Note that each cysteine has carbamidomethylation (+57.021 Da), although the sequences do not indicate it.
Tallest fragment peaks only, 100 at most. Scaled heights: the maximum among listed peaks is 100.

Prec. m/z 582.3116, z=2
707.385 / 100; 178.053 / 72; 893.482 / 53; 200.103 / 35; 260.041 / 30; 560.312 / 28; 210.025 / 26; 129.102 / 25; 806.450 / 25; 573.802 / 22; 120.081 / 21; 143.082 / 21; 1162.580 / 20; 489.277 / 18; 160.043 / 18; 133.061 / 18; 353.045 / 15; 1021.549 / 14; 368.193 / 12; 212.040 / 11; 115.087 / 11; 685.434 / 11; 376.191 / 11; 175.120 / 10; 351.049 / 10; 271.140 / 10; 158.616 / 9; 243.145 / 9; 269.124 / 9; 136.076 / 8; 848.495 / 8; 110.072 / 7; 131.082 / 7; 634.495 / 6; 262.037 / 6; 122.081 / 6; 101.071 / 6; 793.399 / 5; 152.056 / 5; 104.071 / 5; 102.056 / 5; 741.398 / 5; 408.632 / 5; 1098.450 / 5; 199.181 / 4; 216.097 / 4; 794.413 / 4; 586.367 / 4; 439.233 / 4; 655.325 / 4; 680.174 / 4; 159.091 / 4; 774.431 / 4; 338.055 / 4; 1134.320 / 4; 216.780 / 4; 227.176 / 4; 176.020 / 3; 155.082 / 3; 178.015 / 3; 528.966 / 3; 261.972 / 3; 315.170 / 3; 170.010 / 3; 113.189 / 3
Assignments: {"y1+ +R": 175.120, "y3+ +SN": 376.191, "y4+ +L": 489.277, "y5+ +A": 560.312, "y6+ +F": 707.385, "y7+ +V": 806.450, "y8+ +S": 893.482, "y10+ +GA": 1021.549, "b2+ +AA": 143.082, "b3+ +G": 200.103, "b4+ +A": 271.140, "b6-H2O+": 439.233, "a2+": 115.087, "a4+": 243.145, "p-NH3++": 573.802, "int. GAS": 216.097, "imm(F)": 120.081}
ID: AAGASVFALSNR
Match confidence: near certain
Mods: none
Formula: C50H82N16O16
Theoretical neutral mass: 1162.6095 Da
Precursor error: -0.7 ppm
Matched intensity: 47%
Bond coverage: 9 of 11
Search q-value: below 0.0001
Protein: N-acetylmuramoyl-L-alanine amidase AmiA (amiA, P36548)
Position in protein: 142-153
Protein's organism: Escherichia coli

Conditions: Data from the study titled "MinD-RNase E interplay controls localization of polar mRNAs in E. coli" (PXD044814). The sample was prepared from Escherichia coli. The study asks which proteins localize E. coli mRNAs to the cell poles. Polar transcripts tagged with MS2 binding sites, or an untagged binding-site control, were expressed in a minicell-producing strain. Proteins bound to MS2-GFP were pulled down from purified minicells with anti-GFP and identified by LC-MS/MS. Recorded for this sample: strain: chi1488 (minicell-producing); material: minicells (cell poles); extract: anti-GFP pull-down of MS2-GFP-bound RNA, on-bead tryptic digest. The digestion used trypsin. Which instrument? Q Exactive Plus. These are deconvoluted peaks, so an ion of higher charge, the precursor included, can appear at its 1+ m/z.